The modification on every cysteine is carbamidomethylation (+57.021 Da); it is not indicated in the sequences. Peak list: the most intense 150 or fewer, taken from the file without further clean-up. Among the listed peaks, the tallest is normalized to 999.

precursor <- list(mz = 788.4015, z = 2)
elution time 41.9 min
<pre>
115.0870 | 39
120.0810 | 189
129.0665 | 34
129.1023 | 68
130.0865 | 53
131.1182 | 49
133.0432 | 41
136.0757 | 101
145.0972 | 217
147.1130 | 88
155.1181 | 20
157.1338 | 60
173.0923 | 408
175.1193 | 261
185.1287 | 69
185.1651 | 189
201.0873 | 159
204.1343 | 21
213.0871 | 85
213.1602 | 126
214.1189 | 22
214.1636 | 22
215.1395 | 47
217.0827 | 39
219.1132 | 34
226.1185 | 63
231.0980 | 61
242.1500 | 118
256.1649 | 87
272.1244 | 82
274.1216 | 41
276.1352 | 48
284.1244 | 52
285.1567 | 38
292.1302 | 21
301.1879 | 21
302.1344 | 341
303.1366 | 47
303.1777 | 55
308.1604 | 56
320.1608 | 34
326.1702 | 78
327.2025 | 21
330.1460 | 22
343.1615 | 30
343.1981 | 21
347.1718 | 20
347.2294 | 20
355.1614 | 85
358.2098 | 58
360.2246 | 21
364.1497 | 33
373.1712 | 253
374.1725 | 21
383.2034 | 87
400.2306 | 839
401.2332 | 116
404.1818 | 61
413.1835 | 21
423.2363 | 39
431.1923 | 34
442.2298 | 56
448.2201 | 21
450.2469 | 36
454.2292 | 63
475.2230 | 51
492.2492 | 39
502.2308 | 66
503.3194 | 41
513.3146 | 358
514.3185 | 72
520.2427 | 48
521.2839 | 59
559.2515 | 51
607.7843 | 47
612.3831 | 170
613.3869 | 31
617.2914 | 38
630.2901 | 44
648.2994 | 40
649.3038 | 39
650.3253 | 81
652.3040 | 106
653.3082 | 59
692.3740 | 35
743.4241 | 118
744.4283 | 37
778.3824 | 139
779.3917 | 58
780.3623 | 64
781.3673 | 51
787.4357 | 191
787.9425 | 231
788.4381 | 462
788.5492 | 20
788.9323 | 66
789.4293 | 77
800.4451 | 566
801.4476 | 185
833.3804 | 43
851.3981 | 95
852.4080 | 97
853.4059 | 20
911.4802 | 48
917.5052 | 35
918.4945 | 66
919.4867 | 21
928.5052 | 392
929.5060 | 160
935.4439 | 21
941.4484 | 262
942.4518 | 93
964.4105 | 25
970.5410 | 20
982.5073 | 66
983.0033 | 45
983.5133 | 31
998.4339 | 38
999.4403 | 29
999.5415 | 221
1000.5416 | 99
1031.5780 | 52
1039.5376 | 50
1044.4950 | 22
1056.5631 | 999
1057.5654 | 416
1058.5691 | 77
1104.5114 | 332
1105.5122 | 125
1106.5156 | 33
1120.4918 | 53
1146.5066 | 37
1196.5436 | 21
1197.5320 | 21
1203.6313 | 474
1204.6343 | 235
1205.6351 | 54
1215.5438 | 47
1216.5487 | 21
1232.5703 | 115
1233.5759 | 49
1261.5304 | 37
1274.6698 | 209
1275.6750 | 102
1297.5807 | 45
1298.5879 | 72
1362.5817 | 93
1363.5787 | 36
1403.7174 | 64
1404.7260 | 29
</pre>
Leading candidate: TAEAFGAQGMVLPQR (confident)
Mods: none
Formula: C68H110N20O21S
Monoisotopic mass: 1574.7875 Da
Precursor mass error: +0.6 ppm
Matched intensity: 61%
Backbone bonds with an ion: 13 of 14
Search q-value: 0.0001
Protein: Uncharacterized tRNA/rRNA methyltransferase slr0955 (slr0955, P74328)
Residues whose order the peaks leave open: T1-A2
Assignments: 1056.5631 = y10; 400.2306 = y3; 800.4451 = y7; 1203.6313 = y11; 1057.5654 = y10 M+1; 173.0923 = b2; 928.5052 = y8; 513.3146 = y4; 302.1344 = b3; 175.1193 = y1; 373.1712 = b4; 1204.6343 = y11 M+1; 999.5415 = y9; 145.0972 = a2; 1274.6698 = y12; 120.0810 = imm F; 185.1651 = VL-CO internal; 801.4476 = y7 M+1; 612.3831 = y5; 929.5060 = y8 M+1; 201.0873 = AE internal; 213.1602 = VL internal; 743.4241 = y6; 401.2332 = y3 M+1; 1275.6750 = y12 M+1; 1000.5416 = y9 M+1; 383.2034 = y3-NH3; 355.1614 = b4-H2O; 272.1244 = AEA internal; 1058.5691 = y10 M+2; 514.3185 = y4 M+1; 502.2308 = b5-H2O; 982.5073 = y9-NH3; 1403.7174 = y13; 226.1185 = PQ internal; 303.1777 = y2; 1205.6351 = y11 M+2; 284.1244 = b3-H2O; 559.2515 = b6-H2O; 1039.5376 = y10-NH3; 520.2427 = b5; 911.4802 = y8-NH3; 276.1352 = AFG internal; 303.1366 = b3 M+1; 630.2901 = b7-H2O; 833.3804 = b9; 648.2994 = b7; 492.2492 = a5; 744.4283 = y6 M+1; 219.1132 = AF internal; 129.0665 = GA internal; 983.5133 = y9-NH3 M+1; 613.3869 = y5 M+1; 1404.7260 = y13 M+1; 214.1636 = VL internal M+1; 374.1725 = b4 M+1; 347.1718 = AFGA internal

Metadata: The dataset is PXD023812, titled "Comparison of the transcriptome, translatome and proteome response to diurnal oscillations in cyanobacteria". The sample was prepared from Synechocystis sp. PCC 6803 substr. GT-I. Bead-beating lysis in 8 M urea/TEAB, DTT/CAA reduction-alkylation, Lys-C then trypsin digestion, C18 Sep-Pak cleanup; nanoLC on 50 cm C18 column, 90 min gradient, Q Exactive HF data-dependent Top 8 acquisition. Sample conditions: strain: PCC 6803 substrain GT-I; material: cells; medium: BG-11; setting: turbidostat photobioreactor, artificial day-night light regime, 7% CO2. Proteins were subjected to digestion with trypsin. MS/MS on Q Exactive HF, fragmentation by HCD.